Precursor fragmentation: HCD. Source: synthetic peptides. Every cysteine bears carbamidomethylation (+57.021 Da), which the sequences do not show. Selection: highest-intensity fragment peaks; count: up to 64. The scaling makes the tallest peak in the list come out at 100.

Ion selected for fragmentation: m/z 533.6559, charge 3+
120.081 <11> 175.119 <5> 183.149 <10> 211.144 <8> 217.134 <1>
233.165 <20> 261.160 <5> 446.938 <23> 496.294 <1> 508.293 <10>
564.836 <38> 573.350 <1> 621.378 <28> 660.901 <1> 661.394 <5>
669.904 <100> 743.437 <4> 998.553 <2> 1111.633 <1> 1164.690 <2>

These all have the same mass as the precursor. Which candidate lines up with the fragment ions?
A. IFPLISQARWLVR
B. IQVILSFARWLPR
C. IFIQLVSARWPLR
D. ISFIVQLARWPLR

A. The number of matched b and y ions is 8 for A, 2 for B, 4 for C and 2 for D.

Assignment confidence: firm
Fragment assignments: imm. F = 120.081; y1 = 175.119; PL-CO internal = 183.149; PL internal = 211.144; a2 = 233.165; b2 = 261.160; y11+++ = 446.938; y8++ = 508.293; y9++ = 564.836; y4 = 573.350; y10++ = 621.378; y11-H2O++ = 660.901; y11-NH3++ = 661.394; y11++ = 669.904; y12++ = 743.437; y8-NH3 = 998.553; y9-NH3 = 1111.633